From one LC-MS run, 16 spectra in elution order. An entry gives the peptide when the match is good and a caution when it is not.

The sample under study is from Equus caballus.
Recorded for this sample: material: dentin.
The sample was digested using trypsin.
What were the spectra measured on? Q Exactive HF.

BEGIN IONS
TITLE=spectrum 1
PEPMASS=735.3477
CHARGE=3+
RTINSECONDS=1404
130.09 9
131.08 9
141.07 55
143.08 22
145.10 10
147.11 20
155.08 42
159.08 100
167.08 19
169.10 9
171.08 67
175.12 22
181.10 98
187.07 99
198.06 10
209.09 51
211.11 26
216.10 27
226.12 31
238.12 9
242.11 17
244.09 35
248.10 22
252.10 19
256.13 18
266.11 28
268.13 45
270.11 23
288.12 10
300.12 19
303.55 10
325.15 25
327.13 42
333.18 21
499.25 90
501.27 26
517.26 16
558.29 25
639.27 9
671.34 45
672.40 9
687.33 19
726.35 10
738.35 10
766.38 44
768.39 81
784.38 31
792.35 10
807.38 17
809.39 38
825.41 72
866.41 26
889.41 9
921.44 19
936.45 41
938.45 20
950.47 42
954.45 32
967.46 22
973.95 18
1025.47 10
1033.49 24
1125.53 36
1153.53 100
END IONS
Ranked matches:
* GETGPAGRP[+15.9949]GEAGP[+15.9949]P[+15.9949]GPP[+15.9949]GPAGEK, 65%
Measured neutral mass: 2203.021 Da
Peak labels: 130.09 [y1-NH3], 143.08 [internal P[+15.9949]G-CO], 147.11 [y1], 155.08 [internal GP], 159.08 [a2], 169.10 [internal PA], 171.08 [internal P[+15.9949]G], 187.07 [b2], 211.11 [internal PP[+15.9949]], 226.12 [internal GPA], 238.12 [internal TGP-H2O], 242.11 [internal AGP[+15.9949]], 256.13 [internal TGP], 268.13 [internal P[+15.9949]GP], 270.11 [b3-H2O], 288.12 [b3], 300.12 [internal P[+15.9949]GE], 325.15 [internal GPP[+15.9949]G], 327.13 [b4-H2O], 333.18 [y3], 501.27 [y5], 558.29 [y6], 671.34 [y7], 726.35 [b8], 768.39 [y8], 825.41 [y9], 921.44 [y10-NH3], 938.45 [y10], 1025.47 [b11], 1033.49 [y11-H2O], 1125.53 [a13], 1153.53 [b13]

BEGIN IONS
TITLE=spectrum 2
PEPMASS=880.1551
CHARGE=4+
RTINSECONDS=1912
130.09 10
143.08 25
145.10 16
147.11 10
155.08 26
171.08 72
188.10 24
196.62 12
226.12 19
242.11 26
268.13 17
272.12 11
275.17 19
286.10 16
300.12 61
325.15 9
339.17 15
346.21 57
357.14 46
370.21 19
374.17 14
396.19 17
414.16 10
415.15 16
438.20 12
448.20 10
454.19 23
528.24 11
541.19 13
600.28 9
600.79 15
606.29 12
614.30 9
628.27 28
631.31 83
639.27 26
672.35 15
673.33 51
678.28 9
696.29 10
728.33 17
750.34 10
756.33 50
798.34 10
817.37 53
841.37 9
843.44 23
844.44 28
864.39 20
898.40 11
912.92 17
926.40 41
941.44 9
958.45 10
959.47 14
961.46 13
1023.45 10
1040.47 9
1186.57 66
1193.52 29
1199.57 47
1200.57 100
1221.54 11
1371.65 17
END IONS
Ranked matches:
* GAP[+15.9949]GDRGEP[+15.9949]GPP[+15.9949]GPAGFAGPP[+15.9949]GADGQP[+15.9949]GAKGEP[+15.9949]GDAGAK, 40%
Measured neutral mass: 3516.591 Da
Peak labels: 130.09 [y1-NH3], 147.11 [y1], 226.12 [internal GPA], 242.11 [b3], 268.13 [internal P[+15.9949]GP], 275.17 [y3], 286.10 [internal P[+15.9949]GD], 300.12 [internal GEP[+15.9949]], 325.15 [internal GPP[+15.9949]G], 339.17 [internal P[+15.9949]GPA], 346.21 [y4], 357.14 [internal AP[+15.9949]GD], 370.21 [internal P[+15.9949]GAK], 396.19 [internal P[+15.9949]GPAG], 414.16 [b5], 415.15 [internal EP[+15.9949]GD], 438.20 [internal P[+15.9949]GPP[+15.9949]G], 454.19 [internal PP[+15.9949]GAD], 628.27 [internal P[+15.9949]GDRGE], 631.31 [y7], 728.33 [a8], 756.33 [b8], 817.37 [y9], 864.39 [y19++], 898.40 [a10], 912.92 [y20++], 926.40 [b10], 941.44 [y21++], 1023.45 [b11], 1186.57 [y13], 1193.52 [b13], 1371.65 [y15]

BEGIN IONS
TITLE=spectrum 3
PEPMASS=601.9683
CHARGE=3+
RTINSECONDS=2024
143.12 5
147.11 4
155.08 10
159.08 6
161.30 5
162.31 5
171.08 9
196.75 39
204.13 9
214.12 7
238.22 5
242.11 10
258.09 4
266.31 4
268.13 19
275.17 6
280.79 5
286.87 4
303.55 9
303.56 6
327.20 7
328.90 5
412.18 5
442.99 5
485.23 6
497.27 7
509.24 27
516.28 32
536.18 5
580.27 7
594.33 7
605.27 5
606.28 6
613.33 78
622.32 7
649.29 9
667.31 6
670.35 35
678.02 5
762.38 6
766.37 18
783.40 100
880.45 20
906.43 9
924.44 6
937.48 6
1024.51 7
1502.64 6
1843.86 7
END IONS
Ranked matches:
* TGPP[+15.9949]GPSGISGPP[+15.9949]GPP[+15.9949]GAAGK, 65%
Measured neutral mass: 1802.883 Da
Peak labels: 147.11 [y1], 155.08 [internal GP], 159.08 [b2], 171.08 [internal P[+15.9949]G], 204.13 [y2], 242.11 [internal GPS], 268.13 [internal GPP[+15.9949]], 275.17 [y3], 412.18 [internal P[+15.9949]GPSG], 509.24 [internal PP[+15.9949]GPSG], 516.28 [y6], 613.33 [y7], 649.29 [b8-H2O], 667.31 [b8], 670.35 [y8], 762.38 [b9-H2O], 766.37 [y9-NH3], 783.40 [y9], 880.45 [y10], 906.43 [b11-H2O], 924.44 [b11], 1024.51 [y12]

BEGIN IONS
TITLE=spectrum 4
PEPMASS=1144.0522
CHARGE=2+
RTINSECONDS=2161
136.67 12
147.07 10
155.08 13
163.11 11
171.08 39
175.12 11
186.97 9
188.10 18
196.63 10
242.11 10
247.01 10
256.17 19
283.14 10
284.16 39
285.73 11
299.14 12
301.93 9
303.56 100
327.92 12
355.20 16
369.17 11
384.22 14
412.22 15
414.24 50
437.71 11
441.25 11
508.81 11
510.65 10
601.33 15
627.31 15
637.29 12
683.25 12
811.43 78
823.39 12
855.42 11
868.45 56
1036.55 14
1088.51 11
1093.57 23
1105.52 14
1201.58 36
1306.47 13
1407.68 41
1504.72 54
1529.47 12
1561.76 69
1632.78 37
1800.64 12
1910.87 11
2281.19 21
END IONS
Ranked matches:
* GEGGAP[+15.9949]GIAGPP[+15.9949]GGSGPAGPP[+15.9949]GP[+15.9949]QGVK, 35%
Measured neutral mass: 2286.090 Da
Peak labels: 155.08 [internal GP], 171.08 [internal P[+15.9949]G], 242.11 [internal P[+15.9949]Q], 283.14 [internal GPAG], 284.16 [internal P[+15.9949]GI], 299.14 [internal GP[+15.9949]Q], 355.20 [internal AP[+15.9949]GI], 412.22 [internal P[+15.9949]GIAG], 414.24 [y4-NH3], 601.33 [y6], 637.29 [b8-H2O], 811.43 [y8], 868.45 [y9], 1036.55 [y11], 1093.57 [y12], 1407.68 [y16], 1504.72 [y17], 1561.76 [y18], 1632.78 [y19]

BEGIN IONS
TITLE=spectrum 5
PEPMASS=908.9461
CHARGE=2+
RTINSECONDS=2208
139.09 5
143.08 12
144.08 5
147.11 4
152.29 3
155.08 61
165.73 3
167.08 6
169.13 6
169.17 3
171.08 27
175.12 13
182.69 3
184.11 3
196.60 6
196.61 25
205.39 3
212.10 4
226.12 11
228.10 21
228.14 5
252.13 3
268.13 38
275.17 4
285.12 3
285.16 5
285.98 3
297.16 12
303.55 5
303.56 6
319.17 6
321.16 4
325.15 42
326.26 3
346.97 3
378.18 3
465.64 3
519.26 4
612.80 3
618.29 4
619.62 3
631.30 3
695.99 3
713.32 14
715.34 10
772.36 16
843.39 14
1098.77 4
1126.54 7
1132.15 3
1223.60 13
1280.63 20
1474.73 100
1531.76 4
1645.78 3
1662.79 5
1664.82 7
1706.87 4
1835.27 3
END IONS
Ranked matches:
* GPP[+15.9949]GP[+15.9949]VGPP[+15.9949]GLAGPP[+15.9949]GESGR, 70%
Measured neutral mass: 1815.878 Da
Peak labels: 143.08 [internal P[+15.9949]G-CO], 155.08 [b2], 171.08 [internal P[+15.9949]G], 175.12 [y1], 226.12 [internal AGP], 268.13 [b3], 297.16 [a4], 319.17 [y3], 325.15 [b4], 519.26 [b6-H2O], 618.29 [y6], 715.34 [y7], 772.36 [y8], 843.39 [y9], 1126.54 [y12], 1223.60 [y13], 1280.63 [y14], 1474.73 [y16-H2O], 1531.76 [y17-H2O], 1645.78 [y18-NH3], 1662.79 [y18]

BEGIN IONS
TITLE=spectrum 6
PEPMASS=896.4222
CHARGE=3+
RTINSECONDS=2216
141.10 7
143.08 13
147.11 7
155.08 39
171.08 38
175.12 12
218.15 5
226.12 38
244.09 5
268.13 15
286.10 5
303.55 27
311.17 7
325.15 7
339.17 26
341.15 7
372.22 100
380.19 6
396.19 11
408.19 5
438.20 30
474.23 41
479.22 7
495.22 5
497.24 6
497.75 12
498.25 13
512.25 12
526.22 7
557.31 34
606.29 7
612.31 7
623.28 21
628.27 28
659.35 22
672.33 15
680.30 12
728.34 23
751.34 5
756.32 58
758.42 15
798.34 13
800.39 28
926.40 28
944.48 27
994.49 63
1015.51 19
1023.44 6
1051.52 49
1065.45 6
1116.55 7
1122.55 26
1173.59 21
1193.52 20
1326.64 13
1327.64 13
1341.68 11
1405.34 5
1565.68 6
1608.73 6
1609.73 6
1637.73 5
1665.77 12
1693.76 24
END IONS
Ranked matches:
* GAP[+15.9949]GDRGEP[+15.9949]GPP[+15.9949]GPAGFAGPPGADGQPGAK, 40%
Measured neutral mass: 2686.245 Da
Peak labels: 143.08 [internal P[+15.9949]G-CO], 147.11 [y1], 155.08 [internal GP], 171.08 [internal P[+15.9949]G], 218.15 [y2], 226.12 [internal QP], 244.09 [internal GAD], 268.13 [internal P[+15.9949]GP], 286.10 [internal P[+15.9949]GD], 325.15 [internal GPP[+15.9949]G], 339.17 [internal P[+15.9949]GPA], 341.15 [internal PGAD], 372.22 [y4], 396.19 [internal P[+15.9949]GPAG], 438.20 [internal P[+15.9949]GPP[+15.9949]G], 495.22 [internal PPGADG], 497.75 [y11++], 498.25 [y11++ 13C], 526.22 [internal PGADGQ], 557.31 [y6], 628.27 [internal P[+15.9949]GDRGE], 672.33 [y7], 728.34 [a8], 756.32 [b8], 800.39 [y9], 926.40 [b10], 994.49 [y11], 1023.44 [b11], 1051.52 [y12], 1122.55 [y13], 1193.52 [b13], 1326.64 [y15], 1327.64 [y15 13C], 1565.68 [b17], 1665.77 [a19], 1693.76 [b19]

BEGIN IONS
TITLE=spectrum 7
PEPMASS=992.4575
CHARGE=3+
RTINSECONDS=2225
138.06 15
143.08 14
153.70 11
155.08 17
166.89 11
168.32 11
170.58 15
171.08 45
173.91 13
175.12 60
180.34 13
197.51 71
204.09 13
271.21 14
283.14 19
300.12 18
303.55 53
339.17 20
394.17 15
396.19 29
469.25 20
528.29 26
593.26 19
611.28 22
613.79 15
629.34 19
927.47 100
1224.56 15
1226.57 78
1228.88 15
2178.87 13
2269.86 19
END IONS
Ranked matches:
* GPP[+15.9949]GASGAP[+15.9949]GPQGFQGPAGEP[+15.9949]GEP[+15.9949]GQTGPAGAR, 35%
Measured neutral mass: 2974.351 Da
Peak labels: 143.08 [internal P[+15.9949]G-CO], 155.08 [b2], 171.08 [internal P[+15.9949]G], 175.12 [y1], 283.14 [internal GPQ], 300.12 [internal GEP[+15.9949]], 339.17 [internal PP[+15.9949]GA], 396.19 [b5], 528.29 [y6], 593.26 [b8-H2O], 611.28 [b8], 613.79 [y13++], 629.34 [y7], 927.47 [y10], 1226.57 [y13]

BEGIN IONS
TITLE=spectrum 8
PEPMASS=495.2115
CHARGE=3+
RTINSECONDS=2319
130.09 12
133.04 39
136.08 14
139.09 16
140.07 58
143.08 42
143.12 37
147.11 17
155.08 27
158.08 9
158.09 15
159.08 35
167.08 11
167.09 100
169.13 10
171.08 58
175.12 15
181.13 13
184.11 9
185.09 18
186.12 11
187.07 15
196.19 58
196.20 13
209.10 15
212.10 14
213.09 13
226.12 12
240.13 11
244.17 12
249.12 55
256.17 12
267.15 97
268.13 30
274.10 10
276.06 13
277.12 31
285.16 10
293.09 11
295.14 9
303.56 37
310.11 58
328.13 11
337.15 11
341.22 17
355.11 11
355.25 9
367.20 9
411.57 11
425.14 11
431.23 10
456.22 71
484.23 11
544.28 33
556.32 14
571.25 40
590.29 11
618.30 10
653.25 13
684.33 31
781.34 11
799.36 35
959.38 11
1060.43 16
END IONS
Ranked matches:
* FFETC[+57.0215]DLDH[+57.0215]DK, 65%
* FFETC[+57.0215]DLDHD[+57.0215]K, 10%
Measured neutral mass: 1482.613 Da
Peak labels (first sequence): 130.09 [y1-NH3], 133.04 [C(cam) immonium], 147.11 [y1], 267.15 [a2], 277.12 [y4-H2O++], 295.14 [b2], 425.14 [internal DH[+57.0215]D], 456.22 [y3], 571.25 [y4], 684.33 [y5], 781.34 [y6-H2O], 799.36 [y6], 959.38 [y7], 1060.43 [y8]

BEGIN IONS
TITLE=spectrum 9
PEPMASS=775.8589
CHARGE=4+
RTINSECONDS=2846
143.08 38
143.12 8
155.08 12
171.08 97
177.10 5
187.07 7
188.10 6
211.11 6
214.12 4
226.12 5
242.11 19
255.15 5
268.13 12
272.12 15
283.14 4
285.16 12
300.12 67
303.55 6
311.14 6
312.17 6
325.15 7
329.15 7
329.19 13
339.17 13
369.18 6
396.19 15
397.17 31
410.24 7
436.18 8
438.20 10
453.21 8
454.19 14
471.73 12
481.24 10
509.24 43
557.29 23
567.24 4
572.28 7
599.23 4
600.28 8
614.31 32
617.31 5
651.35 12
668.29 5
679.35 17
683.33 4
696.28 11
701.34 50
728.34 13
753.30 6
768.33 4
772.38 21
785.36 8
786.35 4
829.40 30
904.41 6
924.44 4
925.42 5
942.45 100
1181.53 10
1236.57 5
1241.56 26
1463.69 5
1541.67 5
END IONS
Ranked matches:
* GLP[+15.9949]GPP[+15.9949]GAP[+15.9949]GPQGFQGPP[+15.9949]GEP[+15.9949]GEP[+15.9949]GASGPMGPR, 30%
Measured neutral mass: 3099.406 Da
Peak labels: 143.12 [a2], 242.11 [internal P[+15.9949]GA], 255.15 [y2-NH3], 268.13 [internal P[+15.9949]GP], 283.14 [internal GPQ], 300.12 [internal P[+15.9949]GE], 312.17 [y3-NH3], 325.15 [internal GPP[+15.9949]G], 329.15 [internal P[+15.9949]GAS], 329.19 [y3], 339.17 [internal PP[+15.9949]GA], 396.19 [internal P[+15.9949]GPQ], 397.17 [internal PP[+15.9949]GE], 438.20 [internal P[+15.9949]GPP[+15.9949]G], 453.21 [internal P[+15.9949]GPQG], 471.73 [y10++], 509.24 [internal P[+15.9949]GPP[+15.9949]GA], 557.29 [y5], 567.24 [internal PP[+15.9949]GEP[+15.9949]G], 599.23 [internal P[+15.9949]GEP[+15.9949]GE], 600.28 [internal P[+15.9949]GPQGF], 614.31 [y6], 651.35 [a8], 679.35 [b8], 683.33 [y7-H2O], 701.34 [y7], 772.38 [y8], 829.40 [y9], 924.44 [y10-H2O], 925.42 [y10-NH3], 942.45 [y10], 1241.56 [y13], 1463.69 [b16]

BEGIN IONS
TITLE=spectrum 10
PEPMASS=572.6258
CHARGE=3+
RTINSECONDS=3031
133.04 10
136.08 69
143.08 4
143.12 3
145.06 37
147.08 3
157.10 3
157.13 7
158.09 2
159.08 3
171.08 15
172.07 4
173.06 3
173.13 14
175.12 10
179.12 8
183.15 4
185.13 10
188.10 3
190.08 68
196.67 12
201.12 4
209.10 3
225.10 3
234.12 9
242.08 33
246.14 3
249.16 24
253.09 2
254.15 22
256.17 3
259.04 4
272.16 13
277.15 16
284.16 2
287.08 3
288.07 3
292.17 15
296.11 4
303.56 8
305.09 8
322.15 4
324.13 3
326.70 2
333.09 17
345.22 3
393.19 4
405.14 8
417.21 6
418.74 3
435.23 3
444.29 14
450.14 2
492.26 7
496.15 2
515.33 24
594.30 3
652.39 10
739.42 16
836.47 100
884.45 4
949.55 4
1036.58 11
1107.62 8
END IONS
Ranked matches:
* [+57.0215]-DC[+57.0215]YLASIPSHAVVAR, 80%
* D[+57.0215]C[+57.0215]YLASIPSHAVVAR, 10%
Measured neutral mass: 1714.856 Da
Peak labels (first sequence): 133.04 [C(cam) immonium], 136.08 [Y immonium], 145.06 [a1], 157.13 [internal LA-CO], 158.09 [y1-NH3], 159.08 [internal AS], 173.06 [b1], 173.13 [internal SI-CO], 175.12 [y1], 185.13 [internal LA], 201.12 [internal SI], 209.10 [internal HA], 225.10 [internal SH], 249.16 [internal YL-CO], 254.15 [internal LAS-H2O], 272.16 [internal LAS], 277.15 [internal YL], 305.09 [a2], 322.15 [internal PSH], 326.70 [y6++], 333.09 [b2], 345.22 [y3], 393.19 [internal PSHA], 418.74 [y8++], 435.23 [internal YLAS], 444.29 [y4], 492.26 [internal PSHAV], 496.15 [b3], 515.33 [y5], 652.39 [y6], 739.42 [y7], 836.47 [y8], 949.55 [y9], 1036.58 [y10], 1107.62 [y11]

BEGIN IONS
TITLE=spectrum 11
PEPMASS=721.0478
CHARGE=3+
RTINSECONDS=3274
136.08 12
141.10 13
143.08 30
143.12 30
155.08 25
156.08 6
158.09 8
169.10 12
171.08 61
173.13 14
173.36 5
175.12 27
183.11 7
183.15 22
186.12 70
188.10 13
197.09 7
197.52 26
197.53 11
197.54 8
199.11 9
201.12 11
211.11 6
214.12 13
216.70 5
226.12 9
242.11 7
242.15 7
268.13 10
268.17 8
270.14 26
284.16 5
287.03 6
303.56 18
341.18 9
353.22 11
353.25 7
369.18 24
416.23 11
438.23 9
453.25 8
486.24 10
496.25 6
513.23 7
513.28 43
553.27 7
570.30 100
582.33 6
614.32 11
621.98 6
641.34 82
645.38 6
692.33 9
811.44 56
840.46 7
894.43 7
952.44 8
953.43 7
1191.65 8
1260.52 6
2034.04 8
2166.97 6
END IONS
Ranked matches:
* GLP[+15.9949]GVAGSLGEP[+15.9949]GP[+15.9949]LGIAGPP[+15.9949]GAR, 35%
Measured neutral mass: 2160.122 Da
Peak labels: 143.12 [a2], 158.09 [y1-NH3], 175.12 [y1], 226.12 [internal AGP], 242.11 [internal P[+15.9949]GA], 242.15 [internal GIA], 268.13 [internal GPP[+15.9949]], 270.14 [internal P[+15.9949]GV], 284.16 [b3], 341.18 [b4], 416.23 [y4], 496.25 [y5-NH3], 513.28 [y5], 553.27 [y6-NH3], 570.30 [y6], 641.34 [y7], 811.44 [y9]

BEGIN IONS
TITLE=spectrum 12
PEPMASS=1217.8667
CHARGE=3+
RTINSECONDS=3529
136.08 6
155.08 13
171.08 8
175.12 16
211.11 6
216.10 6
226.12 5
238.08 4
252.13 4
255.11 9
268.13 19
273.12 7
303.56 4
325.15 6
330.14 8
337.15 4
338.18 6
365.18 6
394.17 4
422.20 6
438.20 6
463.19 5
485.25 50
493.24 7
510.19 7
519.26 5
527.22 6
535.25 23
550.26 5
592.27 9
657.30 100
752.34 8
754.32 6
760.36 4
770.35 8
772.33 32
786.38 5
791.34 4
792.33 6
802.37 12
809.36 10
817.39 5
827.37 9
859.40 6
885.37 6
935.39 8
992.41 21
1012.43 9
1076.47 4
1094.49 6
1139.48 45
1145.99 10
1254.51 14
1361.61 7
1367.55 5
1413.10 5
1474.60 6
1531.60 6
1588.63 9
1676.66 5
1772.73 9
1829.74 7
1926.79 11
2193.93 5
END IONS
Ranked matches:
* GSQGSQGPAGPP[+15.9949]GPP[+15.9949]GPP[+15.9949]GPPGPSGGGYDFGYDGDFYR, 60%
Measured neutral mass: 3650.578 Da
Peak labels: 136.08 [Y immonium], 155.08 [internal GP], 171.08 [internal P[+15.9949]G], 175.12 [y1], 211.11 [internal PP[+15.9949]], 216.10 [internal SQ], 226.12 [internal GPA], 252.13 [internal GPP], 255.11 [b3-H2O], 268.13 [internal GPP[+15.9949]], 273.12 [b3], 325.15 [internal GPP[+15.9949]G], 330.14 [b4], 338.18 [y2], 365.18 [internal PP[+15.9949]GP], 422.20 [internal P[+15.9949]GPPG], 438.20 [internal P[+15.9949]GPP[+15.9949]G], 485.25 [y3], 493.24 [internal PAGPP[+15.9949]G], 519.26 [internal PP[+15.9949]GPPG], 527.22 [b6-H2O], 535.25 [internal PP[+15.9949]GPP[+15.9949]G], 657.30 [y5], 752.34 [b9-H2O], 754.32 [y6-H2O], 770.35 [b9], 772.33 [y6], 809.36 [b10-H2O], 827.37 [b10], 935.39 [y7], 992.41 [y8], 1012.43 [y19++], 1076.47 [b13-H2O], 1094.49 [b13], 1139.48 [y9], 1145.99 [y22++], 1254.51 [y10], 1361.61 [b16], 1413.10 [y28++], 1474.60 [y12], 1531.60 [y13], 1588.63 [y14], 1772.73 [y16], 1829.74 [y17], 1926.79 [y18], 2193.93 [y21]

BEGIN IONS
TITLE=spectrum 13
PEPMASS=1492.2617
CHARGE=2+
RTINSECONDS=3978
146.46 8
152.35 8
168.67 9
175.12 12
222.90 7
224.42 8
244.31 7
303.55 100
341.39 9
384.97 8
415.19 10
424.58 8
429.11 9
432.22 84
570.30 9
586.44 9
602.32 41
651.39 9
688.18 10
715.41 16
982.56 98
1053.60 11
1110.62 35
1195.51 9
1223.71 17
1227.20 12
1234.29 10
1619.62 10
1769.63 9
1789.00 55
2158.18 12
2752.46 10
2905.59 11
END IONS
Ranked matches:
* GPSGEP[+15.9949]GTAGPP[+15.9949]GTP[+15.9949]GPQGLLGAPGILGLP[+15.9949]GSR, 30%
Measured neutral mass: 2982.509 Da
Peak labels: 175.12 [y1], 415.19 [y4-NH3], 432.22 [y4], 602.32 [y6], 715.41 [y7], 982.56 [y10], 1053.60 [y11], 1110.62 [y12], 1195.51 [b14], 1223.71 [y13], 1789.00 [y19]

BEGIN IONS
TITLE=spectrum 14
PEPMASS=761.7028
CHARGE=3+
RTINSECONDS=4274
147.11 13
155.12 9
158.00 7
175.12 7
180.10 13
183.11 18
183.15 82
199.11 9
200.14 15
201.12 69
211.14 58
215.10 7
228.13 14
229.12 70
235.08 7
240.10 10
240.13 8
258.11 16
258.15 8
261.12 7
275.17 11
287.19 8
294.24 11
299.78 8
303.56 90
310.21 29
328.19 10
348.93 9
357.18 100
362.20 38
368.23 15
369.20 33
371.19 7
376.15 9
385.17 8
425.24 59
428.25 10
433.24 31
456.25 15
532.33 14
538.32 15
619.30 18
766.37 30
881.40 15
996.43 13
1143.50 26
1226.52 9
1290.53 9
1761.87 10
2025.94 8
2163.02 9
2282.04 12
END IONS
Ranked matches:
* VEQVPIVDIM[+15.9949]FN[+0.9840]DFGEASQK, 90%
* VEQVP[+15.9949]IVDIMFN[+0.9840]DFGEASQK, 5%
Bond coverage: 13 of 19
Protein: Collagen type V alpha 1 chain (COL5A1, A0A5F5PRZ7)
Residues: 1812-1831
Measured neutral mass: 2282.087 Da
Peak labels (first sequence): 147.11 [y1], 183.15 [internal PI-CO], 200.14 [internal QV-CO], 201.12 [a2], 211.14 [internal PI], 215.10 [internal VD], 228.13 [internal QV], 229.12 [b2], 240.10 [internal EQ-H2O], 258.11 [internal EQ], 258.15 [y2-NH3], 261.12 [internal IM[+15.9949]], 275.17 [y2], 310.21 [internal VPI], 328.19 [internal IVD], 357.18 [b3], 362.20 [y3], 376.15 [internal DIM[+15.9949]], 425.24 [internal PIVD], 428.25 [a4], 433.24 [y4], 456.25 [b4], 538.32 [internal PIVDI], 619.30 [y6], 766.37 [y7], 881.40 [y8], 996.43 [y9], 1143.50 [y10], 1290.53 [y11]

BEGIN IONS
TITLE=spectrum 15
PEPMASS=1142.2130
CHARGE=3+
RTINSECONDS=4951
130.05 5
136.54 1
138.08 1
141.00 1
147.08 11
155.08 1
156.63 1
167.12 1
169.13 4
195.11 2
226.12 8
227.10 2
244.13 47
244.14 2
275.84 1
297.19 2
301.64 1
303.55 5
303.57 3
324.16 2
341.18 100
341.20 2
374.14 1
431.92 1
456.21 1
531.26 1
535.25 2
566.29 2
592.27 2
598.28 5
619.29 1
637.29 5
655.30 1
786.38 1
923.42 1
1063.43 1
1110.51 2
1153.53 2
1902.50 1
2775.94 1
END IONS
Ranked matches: unassigned
Measured neutral mass: 3423.617 Da

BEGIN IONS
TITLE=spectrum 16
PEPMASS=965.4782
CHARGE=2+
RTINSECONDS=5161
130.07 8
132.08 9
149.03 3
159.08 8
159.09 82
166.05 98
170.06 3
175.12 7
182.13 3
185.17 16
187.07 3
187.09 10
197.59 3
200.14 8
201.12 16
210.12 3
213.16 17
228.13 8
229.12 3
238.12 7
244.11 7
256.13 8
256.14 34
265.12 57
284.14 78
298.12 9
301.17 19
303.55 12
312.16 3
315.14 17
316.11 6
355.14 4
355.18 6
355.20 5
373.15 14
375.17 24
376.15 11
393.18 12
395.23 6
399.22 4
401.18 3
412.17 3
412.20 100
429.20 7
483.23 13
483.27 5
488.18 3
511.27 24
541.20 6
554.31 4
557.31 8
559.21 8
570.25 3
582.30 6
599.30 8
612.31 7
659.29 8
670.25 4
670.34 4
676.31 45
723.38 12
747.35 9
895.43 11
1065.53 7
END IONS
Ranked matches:
* IVEGWDAELGLAPWQVM[+15.9949], 85%
Bond coverage: 7 of 16
Protein: Prothrombin (F2, F7BFJ1)
Residues: 364-380
Measured neutral mass: 1928.942 Da
Peak labels: 159.09 [W immonium], 166.05 [y1], 185.17 [a2], 201.12 [y2-CH4SO], 213.16 [b2], 265.12 [y2], 316.11 [internal DAE], 355.14 [internal EGW-H2O], 355.18 [internal APW], 373.15 [internal EGW], 375.17 [y3-H2O], 376.15 [y3-NH3], 393.18 [y3], 399.22 [b4], 412.20 [internal PWQ], 429.20 [internal DAEL], 483.23 [internal APWQ], 488.18 [internal EGWD], 511.27 [internal PWQV], 612.31 [y5-CH4SO], 659.29 [y5-NH3], 676.31 [y5], 747.35 [y6]